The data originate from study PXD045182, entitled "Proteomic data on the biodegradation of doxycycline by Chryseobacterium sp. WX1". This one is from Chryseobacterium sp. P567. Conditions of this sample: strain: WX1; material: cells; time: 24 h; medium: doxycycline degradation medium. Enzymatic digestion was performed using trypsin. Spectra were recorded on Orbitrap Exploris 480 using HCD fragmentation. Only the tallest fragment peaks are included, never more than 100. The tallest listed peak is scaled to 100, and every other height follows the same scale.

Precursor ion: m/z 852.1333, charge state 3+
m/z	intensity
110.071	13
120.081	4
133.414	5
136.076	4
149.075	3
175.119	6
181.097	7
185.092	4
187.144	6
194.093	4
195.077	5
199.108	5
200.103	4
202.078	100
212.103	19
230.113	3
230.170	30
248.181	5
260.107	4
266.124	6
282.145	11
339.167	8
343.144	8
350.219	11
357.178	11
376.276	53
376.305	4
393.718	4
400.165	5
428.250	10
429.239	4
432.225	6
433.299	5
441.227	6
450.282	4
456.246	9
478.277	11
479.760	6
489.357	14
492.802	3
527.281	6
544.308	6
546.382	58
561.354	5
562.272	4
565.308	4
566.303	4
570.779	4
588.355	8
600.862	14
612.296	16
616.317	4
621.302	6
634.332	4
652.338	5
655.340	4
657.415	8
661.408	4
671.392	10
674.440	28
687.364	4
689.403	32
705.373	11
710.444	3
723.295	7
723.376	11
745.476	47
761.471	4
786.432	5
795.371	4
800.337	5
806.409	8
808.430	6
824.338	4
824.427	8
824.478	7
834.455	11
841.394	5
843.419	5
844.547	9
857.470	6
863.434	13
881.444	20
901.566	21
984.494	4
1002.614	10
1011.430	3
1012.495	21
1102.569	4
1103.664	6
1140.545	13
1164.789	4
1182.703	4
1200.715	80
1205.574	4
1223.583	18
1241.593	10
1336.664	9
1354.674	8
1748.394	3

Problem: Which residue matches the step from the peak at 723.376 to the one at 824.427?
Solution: Gap: 101.051 | Match: threonine (T) | Residue mass: 101.048

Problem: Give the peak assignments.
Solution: {"376.276": "y1 +K(tmt)", "489.357": "y2 +I", "546.382": "y3 +G", "674.440": "y4 +Q", "745.476": "y5 +A", "844.547": "y6 +V", "901.566": "y7 +G", "1002.614": "y8 +T", "1103.664": "y9 +T", "1200.715": "y10 +P", "600.862": "y10++", "350.219": "b3 +IVH", "478.277": "b4 +Q", "565.308": "b5 +S", "652.338": "b6 +S", "723.376": "b7 +A", "824.427": "b8 +T", "881.444": "b9 +G", "441.227": "b9++", "1012.495": "b10 +M", "1140.545": "b11 +Q", "570.779": "b11++", "1241.593": "b12 +T", "621.302": "b12++", "1354.674": "b13 +I", "492.802": "y8-H2O++", "1182.703": "y10-H2O", "857.470": "y15-NH3++", "634.332": "b6-H2O", "705.373": "b7-H2O", "806.409": "b8-H2O", "863.434": "b9-H2O", "432.225": "b9-H2O++", "1223.583": "b12-H2O", "612.296": "b12-H2O++", "1336.664": "b13-H2O", "450.282": "a4", "984.494": "a10", "181.097": "internal-PT-H2O", "199.108": "internal-PT", "200.103": "internal-AQ", "212.103": "internal-QT-H2O", "230.113": "internal-QT", "260.107": "internal-MQ", "266.124": "internal-HQ", "357.178": "internal-PTTG", "456.246": "internal-PTTGV", "527.281": "internal-PTTGVA", "110.071": "H immonium", "230.170": "cleaved tag"}

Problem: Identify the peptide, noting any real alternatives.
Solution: IVHQSSATGMQTIPTTGVAQGIK(tmt)
Est. probability: 99%
Not ruled out: none in contention

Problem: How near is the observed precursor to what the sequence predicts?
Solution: Calculation gives m/z 852.1335, hence an error of -0.3 ppm.

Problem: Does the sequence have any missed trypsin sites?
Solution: Zero missed sites.

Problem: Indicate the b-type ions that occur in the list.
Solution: b3, b4, b5, b6, b7, b8, b9, b10, b11, b12 and b13.